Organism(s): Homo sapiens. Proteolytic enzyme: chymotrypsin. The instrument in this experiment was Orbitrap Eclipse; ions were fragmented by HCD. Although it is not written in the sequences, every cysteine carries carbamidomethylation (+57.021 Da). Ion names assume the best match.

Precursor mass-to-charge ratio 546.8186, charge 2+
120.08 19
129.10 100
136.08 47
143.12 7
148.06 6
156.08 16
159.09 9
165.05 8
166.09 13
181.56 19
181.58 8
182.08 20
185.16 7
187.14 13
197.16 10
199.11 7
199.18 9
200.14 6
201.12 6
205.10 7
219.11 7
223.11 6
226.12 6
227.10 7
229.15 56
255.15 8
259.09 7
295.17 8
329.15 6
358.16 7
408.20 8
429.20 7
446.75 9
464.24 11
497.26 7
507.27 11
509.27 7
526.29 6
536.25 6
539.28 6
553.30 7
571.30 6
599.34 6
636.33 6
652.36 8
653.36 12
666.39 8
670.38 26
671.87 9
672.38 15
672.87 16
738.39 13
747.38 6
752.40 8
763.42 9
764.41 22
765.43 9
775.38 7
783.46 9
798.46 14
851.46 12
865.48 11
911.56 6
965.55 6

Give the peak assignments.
{"182.08": "y1", "295.17": "y2", "752.40": "y6", "851.46": "y7", "599.34": "b5", "670.38": "b6", "798.46": "b7", "911.56": "b8", "652.36": "b6-H2O", "653.36": "b6-NH3", "358.16": "internal-VEE", "429.20": "internal-VEEA", "136.08": "Y immonium"}

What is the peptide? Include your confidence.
{"KLVEEAKLY": "near certain, 99%"}

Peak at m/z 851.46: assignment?
Ion: y7. m/z: 851.46. Corresponds to the last 7 residues (VEEAKLY), charge 1+.

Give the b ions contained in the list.
b5, b6, b7 and b8.